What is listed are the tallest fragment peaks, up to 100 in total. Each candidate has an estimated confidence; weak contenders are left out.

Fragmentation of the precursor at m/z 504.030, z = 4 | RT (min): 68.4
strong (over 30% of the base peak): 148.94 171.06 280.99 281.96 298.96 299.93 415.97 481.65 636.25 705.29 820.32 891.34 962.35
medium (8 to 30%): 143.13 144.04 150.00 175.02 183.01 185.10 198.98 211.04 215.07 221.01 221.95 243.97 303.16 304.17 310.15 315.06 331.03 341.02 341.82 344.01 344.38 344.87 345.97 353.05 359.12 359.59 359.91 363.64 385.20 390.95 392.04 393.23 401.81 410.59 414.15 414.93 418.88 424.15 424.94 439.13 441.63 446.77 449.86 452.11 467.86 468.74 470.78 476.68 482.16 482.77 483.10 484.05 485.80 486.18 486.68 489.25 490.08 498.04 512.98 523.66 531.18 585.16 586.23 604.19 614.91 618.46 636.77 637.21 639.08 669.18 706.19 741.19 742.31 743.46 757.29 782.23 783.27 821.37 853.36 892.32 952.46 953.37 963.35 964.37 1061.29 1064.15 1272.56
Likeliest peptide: VANESKIPLVAADTDSVKR
Confidence in the match: 99%
Calculated mass: 2012.0902 Da; Backbone bonds with an ion: 13 of 18; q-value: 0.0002; Source protein: ABC transporter substrate-binding protein (H16_A1399, Q0KBT6); Order not fixed by the main ion series: V1-A2, N3-E4, S5-K6, P8-L9, S16-V17
Ions assigned: y9++ (481.65); y7+ (820.32); y9+ (962.35); y8+ (891.34); y6+ (705.29); b2+ (171.06); y12++ (636.25); y10++ (531.18); y4+ (489.25); y8+ iso1 (892.32); b7+ (742.31); y6+ iso1 (706.19); b9+ (952.46); y9+ iso1 (963.35); y1+ (175.02); b6++ (315.06); b7+ iso1 (743.46); b9++ (476.68); b9+ iso1 (953.37); b4+ (414.15); y5+ (604.19); y3-NH3+ (385.20); y2+ (303.16)

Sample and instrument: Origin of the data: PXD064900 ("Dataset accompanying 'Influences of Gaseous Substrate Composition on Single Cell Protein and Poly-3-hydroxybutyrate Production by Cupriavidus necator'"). This sample is of Cupriavidus necator H16 origin. Conditions of this sample: strain: H16 (ATCC 17699); material: cell pellet; medium: defined minimal medium DSM 55 modified. The peptides result from digestion with trypsin. Instrument: Orbitrap Fusion Lumos. Low-resolution MS/MS; allow 0.5 m/z on fragment masses.